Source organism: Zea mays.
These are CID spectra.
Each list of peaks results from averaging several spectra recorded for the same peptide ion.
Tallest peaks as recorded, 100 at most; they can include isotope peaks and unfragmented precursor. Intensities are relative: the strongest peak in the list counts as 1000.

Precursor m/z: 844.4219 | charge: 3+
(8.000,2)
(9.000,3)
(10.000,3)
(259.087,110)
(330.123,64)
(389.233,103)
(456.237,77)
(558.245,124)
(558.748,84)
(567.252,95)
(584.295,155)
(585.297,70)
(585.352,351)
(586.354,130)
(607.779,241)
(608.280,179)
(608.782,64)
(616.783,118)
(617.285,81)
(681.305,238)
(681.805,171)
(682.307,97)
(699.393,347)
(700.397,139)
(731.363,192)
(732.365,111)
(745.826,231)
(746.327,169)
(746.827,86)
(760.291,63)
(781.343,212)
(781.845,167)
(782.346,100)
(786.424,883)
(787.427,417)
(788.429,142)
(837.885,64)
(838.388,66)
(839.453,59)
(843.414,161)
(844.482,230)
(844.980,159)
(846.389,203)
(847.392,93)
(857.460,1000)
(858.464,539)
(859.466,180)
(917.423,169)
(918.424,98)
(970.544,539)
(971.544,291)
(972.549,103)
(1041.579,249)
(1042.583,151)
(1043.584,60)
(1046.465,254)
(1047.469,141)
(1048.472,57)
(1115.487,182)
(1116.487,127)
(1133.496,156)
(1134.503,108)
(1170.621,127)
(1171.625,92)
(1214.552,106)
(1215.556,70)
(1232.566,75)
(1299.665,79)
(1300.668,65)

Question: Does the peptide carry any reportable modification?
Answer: None.

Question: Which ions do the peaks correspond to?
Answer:
  857.460 y8
  786.424 y7
  858.464 y8 iso1
  970.544 y9
  787.427 y7 iso1
  585.352 y5
  699.393 y6
  971.544 y9 iso1
  1046.465 b9
  1041.579 y10
  846.389 b7
  731.363 b6
  1115.487 b10-H2O
  859.466 y8 iso2
  917.423 b8
  1133.496 b10
  584.295 b5
  1042.583 y10 iso1
  788.429 y7 iso2
  1047.469 b9 iso1
  700.397 y6 iso1
  586.354 y5 iso1
  1170.621 y11
  1116.487 b10-H2O iso1
  732.365 b6 iso1
  259.087 internal EE
  1134.503 b10 iso1
  1214.552 b11-H2O
  389.233 y3
  972.549 y9 iso2
  918.424 b8 iso1
  847.392 b7 iso1
  1171.625 y11 iso1
  1299.665 y12
  456.237 b4
  1232.566 b11
  1215.556 b11-H2O iso1
  585.297 b5 iso1
  1300.668 y12 iso1
  330.123 internal EEA
  1043.584 y10 iso2
  839.453 y8-H2O
  1048.472 b9 iso2

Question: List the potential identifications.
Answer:
  VLQDQFDAESVEEALASNPVELK, probability 99%

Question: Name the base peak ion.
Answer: Identity of m/z 857.460: y8 - the last 8 residues (ASNPVELK), charge 1+.

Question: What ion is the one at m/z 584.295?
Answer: mz=584.295; ion=b5; description=the first 5 residues (VLQDQ), charge 1+